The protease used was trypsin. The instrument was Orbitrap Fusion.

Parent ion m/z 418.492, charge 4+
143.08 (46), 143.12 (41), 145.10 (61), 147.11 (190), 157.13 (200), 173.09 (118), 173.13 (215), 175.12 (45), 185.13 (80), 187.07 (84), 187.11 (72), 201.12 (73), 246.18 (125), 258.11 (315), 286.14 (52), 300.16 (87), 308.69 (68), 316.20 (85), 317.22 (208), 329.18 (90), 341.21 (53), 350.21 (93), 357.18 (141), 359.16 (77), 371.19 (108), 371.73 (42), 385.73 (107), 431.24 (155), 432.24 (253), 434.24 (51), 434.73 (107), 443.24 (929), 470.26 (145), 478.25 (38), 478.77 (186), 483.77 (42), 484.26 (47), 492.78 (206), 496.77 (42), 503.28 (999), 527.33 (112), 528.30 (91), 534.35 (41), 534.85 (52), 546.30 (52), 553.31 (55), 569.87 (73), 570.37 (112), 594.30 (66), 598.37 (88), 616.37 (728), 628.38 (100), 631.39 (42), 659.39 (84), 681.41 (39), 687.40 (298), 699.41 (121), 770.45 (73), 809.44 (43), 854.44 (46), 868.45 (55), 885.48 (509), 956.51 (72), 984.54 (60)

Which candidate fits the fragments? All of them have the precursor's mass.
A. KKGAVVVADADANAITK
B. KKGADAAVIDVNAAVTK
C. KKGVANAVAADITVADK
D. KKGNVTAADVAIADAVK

D = KKGNVTAADVAIADAVK. Matched fragment ions of the b and y series: 1 for A, 1 for B, 3 for C and 19 for D.

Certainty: 99%
Fragment ions:
- 147.11: y(1)+
- 246.18: y(2)+
- 317.22: y(3)+
- 432.24: y(4)+
- 503.28: y(5)+
- 616.37: y(6)+
- 308.69: y(6)++
- 687.40: y(7)+
- 527.33: b(5)+
- 628.38: b(6)+
- 699.41: b(7)+
- 350.21: b(7)++
- 770.45: b(8)+
- 385.73: b(8)++
- 885.48: b(9)+
- 443.24: b(9)++
- 984.54: b(10)+
- 492.78: b(10)++
- 528.30: b(11)++
- 681.41: b(7)-H2O+
- 341.21: b(7)-H2O++
- 868.45: b(9)-NH3+
- 434.24: b(9)-H2O++
- 434.73: b(9)-NH3++
- 483.77: b(10)-H2O++
- 484.26: b(10)-NH3++
- 143.08: internal AA
- 145.10: internal TA-CO
- 157.13: internal AI-CO
- 173.09: internal TA
- 173.13: internal VT-CO
- 185.13: internal AI
- 187.07: internal AD
- 201.12: internal VT
- 258.11: internal AAD
- 286.14: internal ADV
- 300.16: internal IAD
- 357.18: internal AADV
- 359.16: internal TAAD
- 371.19: internal AIAD